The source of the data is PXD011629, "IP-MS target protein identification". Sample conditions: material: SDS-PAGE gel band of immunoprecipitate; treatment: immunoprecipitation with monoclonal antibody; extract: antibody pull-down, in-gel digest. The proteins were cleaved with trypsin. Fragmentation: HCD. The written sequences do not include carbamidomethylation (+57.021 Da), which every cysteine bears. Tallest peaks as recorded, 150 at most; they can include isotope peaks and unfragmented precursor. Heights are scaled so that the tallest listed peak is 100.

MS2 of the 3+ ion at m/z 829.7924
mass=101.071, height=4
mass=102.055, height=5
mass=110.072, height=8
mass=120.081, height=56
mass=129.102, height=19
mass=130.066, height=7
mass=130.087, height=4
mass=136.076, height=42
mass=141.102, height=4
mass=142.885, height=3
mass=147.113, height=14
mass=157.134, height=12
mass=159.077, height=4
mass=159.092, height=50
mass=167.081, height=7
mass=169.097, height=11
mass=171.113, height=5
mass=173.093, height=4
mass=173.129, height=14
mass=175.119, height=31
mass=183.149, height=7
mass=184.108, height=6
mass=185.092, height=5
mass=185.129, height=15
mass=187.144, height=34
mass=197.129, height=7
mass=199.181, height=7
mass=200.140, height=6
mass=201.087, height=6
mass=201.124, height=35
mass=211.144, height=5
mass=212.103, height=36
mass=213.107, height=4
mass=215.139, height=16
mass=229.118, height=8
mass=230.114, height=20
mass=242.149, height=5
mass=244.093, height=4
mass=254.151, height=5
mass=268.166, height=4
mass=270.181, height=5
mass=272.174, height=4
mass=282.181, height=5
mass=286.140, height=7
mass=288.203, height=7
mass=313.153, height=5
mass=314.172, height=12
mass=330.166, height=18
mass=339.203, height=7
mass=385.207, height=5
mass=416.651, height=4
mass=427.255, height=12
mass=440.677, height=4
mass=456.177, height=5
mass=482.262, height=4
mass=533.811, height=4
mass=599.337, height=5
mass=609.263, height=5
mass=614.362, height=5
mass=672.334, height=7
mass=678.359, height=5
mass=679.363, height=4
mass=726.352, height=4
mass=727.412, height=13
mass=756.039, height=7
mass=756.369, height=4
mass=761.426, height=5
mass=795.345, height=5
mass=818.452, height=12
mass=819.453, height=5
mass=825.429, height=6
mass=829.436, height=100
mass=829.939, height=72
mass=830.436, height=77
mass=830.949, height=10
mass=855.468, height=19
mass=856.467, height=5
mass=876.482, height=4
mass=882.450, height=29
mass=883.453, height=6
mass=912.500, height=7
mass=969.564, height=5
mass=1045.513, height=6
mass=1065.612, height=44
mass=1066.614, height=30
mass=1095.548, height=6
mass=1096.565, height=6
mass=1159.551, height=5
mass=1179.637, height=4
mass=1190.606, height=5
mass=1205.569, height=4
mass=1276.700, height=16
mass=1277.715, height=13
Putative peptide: IAEIIKEDLWPNPLQYYLLR
Probability: 99%
Molecular formula: C119H183N27O31; Precursor mass error: -0.8 ppm; Share of listed intensity explained: 28%; Backbone bonds with an ion: 11 of 19; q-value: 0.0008; Protein: Testis-specific Y-encoded-like protein 1 (TSPYL1, Q9H0U9); Protein positions: 392-411; Taxon: Homo sapiens; Observed mass: 2486.355 Da
Fragment matches: 101.071 Q immonium, 102.055 E immonium, 136.076 Y immonium, 157.134 a2, 159.092 W immonium, 175.119 y1, 185.129 b2, 288.203 y2, 314.172 b3, 339.203 int(PLQ), 427.255 b4, 727.412 y5, 855.468 y6, 856.467 y6 iso1, 912.500 b8, 1065.612 y8, 1066.614 y8 iso1, 1179.637 y9, 1276.700 y10